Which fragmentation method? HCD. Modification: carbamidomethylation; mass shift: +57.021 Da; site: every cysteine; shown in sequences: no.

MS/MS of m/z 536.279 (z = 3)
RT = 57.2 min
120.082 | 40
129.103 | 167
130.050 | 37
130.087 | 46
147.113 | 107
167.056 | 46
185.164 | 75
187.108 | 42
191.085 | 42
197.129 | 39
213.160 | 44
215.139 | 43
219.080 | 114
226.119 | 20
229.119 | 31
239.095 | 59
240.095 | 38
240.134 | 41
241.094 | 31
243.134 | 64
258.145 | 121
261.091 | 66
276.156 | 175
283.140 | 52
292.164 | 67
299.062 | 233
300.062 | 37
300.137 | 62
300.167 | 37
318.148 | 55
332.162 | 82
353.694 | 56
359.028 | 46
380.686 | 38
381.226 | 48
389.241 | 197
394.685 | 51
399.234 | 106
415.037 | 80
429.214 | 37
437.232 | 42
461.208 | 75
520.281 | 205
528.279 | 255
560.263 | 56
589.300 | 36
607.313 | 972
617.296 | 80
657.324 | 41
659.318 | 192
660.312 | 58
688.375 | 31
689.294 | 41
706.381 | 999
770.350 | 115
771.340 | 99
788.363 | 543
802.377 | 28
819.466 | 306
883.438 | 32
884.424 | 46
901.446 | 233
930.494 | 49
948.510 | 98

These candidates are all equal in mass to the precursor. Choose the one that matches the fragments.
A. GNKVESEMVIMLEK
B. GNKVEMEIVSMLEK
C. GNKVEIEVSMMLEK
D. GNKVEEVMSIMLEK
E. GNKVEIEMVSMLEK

Choice B, GNKVEMEIVSMLEK. Matches (b and y ions) = 7 for A, 16 for B, 7 for C, 8 for D and 11 for E.

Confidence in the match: very strong, 99%
Peaks accounted for: y1 at 147.113; y2 at 276.156; y3 at 389.241; y4 at 520.281; y5 at 607.313; y6 at 706.381; y6^2+ at 353.694; y7 at 819.466; y8 at 948.510; b3 at 300.167; b4 at 399.234; b5 at 528.279; b6 at 659.318; b7 at 788.363; b7^2+ at 394.685; b8 at 901.446; y1-H2O at 129.103; y1-NH3 at 130.087; y2-H2O at 258.145; y5-H2O at 589.300; y6-H2O at 688.375; y8-H2O at 930.494; b3-NH3 at 283.140; b4-H2O at 381.226; b7-H2O at 770.350; b7-NH3 at 771.340; b8-H2O at 883.438; b8-NH3 at 884.424; IV-CO internal at 185.164; VS internal at 187.108; SM-CO internal at 191.085; IV internal at 213.160; EI-CO internal at 215.139; SM internal at 219.080; VE internal at 229.119; EI internal at 243.134; EM internal at 261.091; VSM-H2O internal at 300.137; VSM internal at 318.148; SML internal at 332.162; SMLE internal at 461.208